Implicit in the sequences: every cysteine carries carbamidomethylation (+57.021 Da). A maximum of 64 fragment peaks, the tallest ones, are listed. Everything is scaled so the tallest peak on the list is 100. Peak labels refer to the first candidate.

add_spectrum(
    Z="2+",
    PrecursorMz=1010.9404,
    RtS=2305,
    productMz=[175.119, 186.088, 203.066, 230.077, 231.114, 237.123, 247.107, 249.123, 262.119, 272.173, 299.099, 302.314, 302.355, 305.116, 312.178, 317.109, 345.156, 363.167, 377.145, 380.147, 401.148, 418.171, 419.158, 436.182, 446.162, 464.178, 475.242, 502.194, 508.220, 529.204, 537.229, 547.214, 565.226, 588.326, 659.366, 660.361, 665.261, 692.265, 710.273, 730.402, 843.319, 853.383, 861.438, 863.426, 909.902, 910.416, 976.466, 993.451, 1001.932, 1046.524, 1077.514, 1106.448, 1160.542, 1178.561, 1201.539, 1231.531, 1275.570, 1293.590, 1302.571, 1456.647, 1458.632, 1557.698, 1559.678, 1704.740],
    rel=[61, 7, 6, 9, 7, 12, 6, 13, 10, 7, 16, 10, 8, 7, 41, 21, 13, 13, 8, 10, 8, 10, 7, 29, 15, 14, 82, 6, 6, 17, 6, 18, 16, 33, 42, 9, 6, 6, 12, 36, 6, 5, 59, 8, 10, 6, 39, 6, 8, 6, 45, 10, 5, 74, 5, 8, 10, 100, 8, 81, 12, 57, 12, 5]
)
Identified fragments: y1+ = 175.12, b2+ = 203.07, int. DGG = 230.08, int. FT-H2O = 231.11, int. FT = 249.12, int. GGF = 262.12, b4-H2O+ = 299.10, y2+ = 312.18, b4+ = 317.11, int. GGFT = 363.17, int. DGGF = 377.15, int. TYD = 380.15, int. TDMA = 419.16, a5+ = 436.18, b5+ = 464.18, y3+ = 475.24, a6+ = 537.23, b6-H2O+ = 547.21, b6+ = 565.23, y4+ = 588.33, y5+ = 659.37, b7-H2O+ = 710.27, y6+ = 730.40, b8+ = 843.32, y7+ = 861.44, y16++ = 909.90, y8+ = 976.47, p-H2O++ = 1001.93, y9+ = 1077.51, y10-H2O+ = 1160.54, y10+ = 1178.56, y11-H2O+ = 1275.57, y11+ = 1293.59, y12+ = 1456.65, y13+ = 1557.70
Plausible peptides: {"SDGGFTYDTTDMAAIYHR": "99%"}
Modified residues: none; Elemental formula: C87H125N23O31S; Error: +1.5 ppm; Cleavages seen: 15 of 17; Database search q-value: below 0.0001; Source protein: arginine--tRNA ligase (QR46_1560, A0A132NWJ0); Residues: 357-374; Organism: Giardia duodenalis; Residues whose order the peaks leave open: S1-D2

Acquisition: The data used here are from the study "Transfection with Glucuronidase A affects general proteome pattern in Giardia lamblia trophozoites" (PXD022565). In terms of species, the sample is from Giardia duodenalis assemblage B. Experimental condition: strain: WBC6; material: trophozoites; genotype: wild type (untransfected); medium: modified TYI-S-33. Peptides were produced with trypsin as the protease. Mass spectrometer: Q Exactive HF. Fragmentation method: HCD.